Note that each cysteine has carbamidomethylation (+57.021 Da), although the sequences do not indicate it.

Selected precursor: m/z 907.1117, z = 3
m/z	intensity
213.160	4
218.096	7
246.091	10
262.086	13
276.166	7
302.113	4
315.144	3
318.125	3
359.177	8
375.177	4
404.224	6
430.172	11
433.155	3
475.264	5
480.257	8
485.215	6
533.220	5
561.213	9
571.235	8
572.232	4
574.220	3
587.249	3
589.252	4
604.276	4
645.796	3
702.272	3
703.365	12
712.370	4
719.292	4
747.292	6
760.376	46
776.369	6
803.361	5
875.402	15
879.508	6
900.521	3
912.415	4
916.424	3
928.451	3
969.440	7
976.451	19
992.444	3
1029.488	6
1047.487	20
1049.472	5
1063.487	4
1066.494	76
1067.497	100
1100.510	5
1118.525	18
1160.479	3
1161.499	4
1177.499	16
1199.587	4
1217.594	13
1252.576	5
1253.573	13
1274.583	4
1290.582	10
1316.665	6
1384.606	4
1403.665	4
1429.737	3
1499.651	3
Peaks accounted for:
ion	m/z
y7	760.376
y10	1047.487
y9	976.451
y11	1118.525
b12	1177.499
y8	875.402
y12	1217.594
b2	262.086
b13	1290.582
y2	276.166
y13	1316.665
y3	404.224
y11-H2O	1100.510
y4	475.264
y12-H2O	1199.587
b14	1403.665
b6	604.276
b6-NH3	587.249
y14	1429.737
b12-NH3	1160.479
Interpretation: NM(+15.99)ITGAAQMDGAILVVAATDGPMAQTR [0.99]
Mods: oxidation on M2
Chemical formula: C112H191N33O39S3
Precursor error: -0.2 ppm
Matched intensity: 35%
Backbone bonds with an ion: 14 of 26
Order not fixed by the main ion series: N1-M2, I3-A6, A7-A12, G21-M23, T26-R27

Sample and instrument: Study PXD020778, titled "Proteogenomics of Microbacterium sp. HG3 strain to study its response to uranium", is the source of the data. The analysed material came from Microbacterium sp. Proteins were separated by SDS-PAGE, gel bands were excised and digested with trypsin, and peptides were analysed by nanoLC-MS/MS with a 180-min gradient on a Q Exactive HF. Sample details: strain: HG3. Proteins were cut into peptides with trypsin. The spectra were recorded on Q Exactive HF.